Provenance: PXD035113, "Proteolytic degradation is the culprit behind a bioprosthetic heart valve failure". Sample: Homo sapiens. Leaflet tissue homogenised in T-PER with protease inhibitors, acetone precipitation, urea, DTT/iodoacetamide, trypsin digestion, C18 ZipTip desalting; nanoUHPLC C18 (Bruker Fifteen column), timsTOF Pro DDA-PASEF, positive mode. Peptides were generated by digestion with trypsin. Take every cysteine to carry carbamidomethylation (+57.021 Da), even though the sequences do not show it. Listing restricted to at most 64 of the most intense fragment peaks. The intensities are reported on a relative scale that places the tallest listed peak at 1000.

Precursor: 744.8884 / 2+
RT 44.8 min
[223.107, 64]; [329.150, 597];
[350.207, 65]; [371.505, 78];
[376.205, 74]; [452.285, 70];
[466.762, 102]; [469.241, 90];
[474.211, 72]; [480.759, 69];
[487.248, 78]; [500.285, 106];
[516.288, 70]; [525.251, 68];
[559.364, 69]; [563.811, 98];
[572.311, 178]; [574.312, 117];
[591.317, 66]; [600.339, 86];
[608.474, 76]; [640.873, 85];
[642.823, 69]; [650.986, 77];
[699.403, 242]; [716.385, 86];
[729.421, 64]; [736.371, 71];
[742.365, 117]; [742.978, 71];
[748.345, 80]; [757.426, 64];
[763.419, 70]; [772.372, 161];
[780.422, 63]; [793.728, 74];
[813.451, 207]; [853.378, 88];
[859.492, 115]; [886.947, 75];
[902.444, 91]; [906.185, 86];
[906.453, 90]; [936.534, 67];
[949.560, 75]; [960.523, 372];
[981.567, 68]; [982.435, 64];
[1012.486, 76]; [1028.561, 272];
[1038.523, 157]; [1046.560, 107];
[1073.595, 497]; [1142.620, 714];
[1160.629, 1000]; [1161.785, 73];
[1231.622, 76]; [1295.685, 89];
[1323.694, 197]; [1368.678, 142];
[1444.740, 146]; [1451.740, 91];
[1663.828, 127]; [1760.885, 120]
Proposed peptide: KAGTELVNFLSYF, near certain
Modifications: none; Theoretical neutral mass: 1487.7660 Da; Precursor mass error: -2.5 ppm; Cleavages seen: 8 of 12; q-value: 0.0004; From protein: Apolipoprotein A-II (APOA2, P02652); Location: 78-90; Organism: Homo sapiens; Observed mass: 1487.762 Da; Order not fixed by the main ion series: K1-E5
Fragment annotation: 329.150 is y2, 350.207 is b7^2, 469.241 is b5-H2O, 480.759 is b9^2, 487.248 is b5, 572.311 is b11-NH3^2, 600.339 is b6, 699.403 is b7, 736.371 is precursor-NH3^2, 772.372 is y6-H2O, 813.451 is b8, 960.523 is b9, 1073.595 is b10, 1142.620 is b11-H2O, 1160.629 is b11, 1323.694 is b12